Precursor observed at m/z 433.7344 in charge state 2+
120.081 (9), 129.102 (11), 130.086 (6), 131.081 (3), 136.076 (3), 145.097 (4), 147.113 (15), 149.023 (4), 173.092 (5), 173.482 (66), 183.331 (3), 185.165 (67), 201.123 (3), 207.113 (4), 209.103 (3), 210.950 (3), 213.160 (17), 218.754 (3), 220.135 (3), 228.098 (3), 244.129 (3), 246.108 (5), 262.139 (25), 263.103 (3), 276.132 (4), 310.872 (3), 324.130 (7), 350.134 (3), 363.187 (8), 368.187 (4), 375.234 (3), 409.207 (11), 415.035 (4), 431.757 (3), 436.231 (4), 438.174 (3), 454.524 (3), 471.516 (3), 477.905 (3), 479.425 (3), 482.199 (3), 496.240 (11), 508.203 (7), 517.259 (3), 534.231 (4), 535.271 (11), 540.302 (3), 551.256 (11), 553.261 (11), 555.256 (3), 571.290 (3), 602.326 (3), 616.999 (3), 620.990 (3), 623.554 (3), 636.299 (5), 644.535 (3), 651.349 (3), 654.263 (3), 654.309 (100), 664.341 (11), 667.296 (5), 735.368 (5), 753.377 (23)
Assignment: IVTGSFDK (prob. 0.99)
Chemical formula: C39H63N9O13; Calculated mass: 865.4545 Da; Explained intensity: 59%; From protein: Dynein assembly factor with WD repeat domains 1 (DAW1, Q3Y8L7); Location: 152-159; Order not fixed by the main ion series: none
Fragment assignments:
120.081 9 Imm-F
129.102 11 y1-H2O
130.086 6 y1-NH3
131.081 3 ?
136.076 3 ?
145.097 4 ?
147.113 15 y1
149.023 4 ?
173.092 5 ?
173.482 66 ?
183.331 3 ?
185.165 67 a2
201.123 3 internal-VT
207.113 4 ?
209.103 3 ?
210.950 3 ?
213.160 17 b2
218.754 3 ?
220.135 3 ?
228.098 3 internal-TGS-H2O
244.129 3 y2-H2O
246.108 5 internal-TGS
262.139 25 y2
263.103 3 internal-FD
276.132 4 ?
310.872 3 ?
324.130 7 ?
350.134 3 internal-SFD
363.187 8 ?
368.187 4 y7-H2O^2+
375.234 3 ?
409.207 11 y3
415.035 4 ?
431.757 3 ?
436.231 4 ?
438.174 3 ?
454.524 3 ?
471.516 3 ?
477.905 3 ?
479.425 3 ?
482.199 3 ?
496.240 11 y4
508.203 7 ?
517.259 3 ?
534.231 4 ?
535.271 11 ?
540.302 3 ?
551.256 11 ?
553.261 11 y5
555.256 3 ?
571.290 3 ?
602.326 3 ?
616.999 3 ?
620.990 3 ?
623.554 3 ?
636.299 5 y6-H2O
644.535 3 ?
651.349 3 ?
654.263 3 ?
654.309 100 y6
664.341 11 ?
667.296 5 ?
735.368 5 y7-H2O
753.377 23 y7

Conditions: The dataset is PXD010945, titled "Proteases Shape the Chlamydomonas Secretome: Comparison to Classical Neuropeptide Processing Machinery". The sample material stems from Chlamydomonas reinhardtii. Sample conditions: material: soluble secretome of mating gametes; extract: SDS-PAGE gel slice, tryptic digest. The proteins underwent trypsin digestion. For these measurements the instrument was Orbitrap Fusion and fragmentation was done by HCD.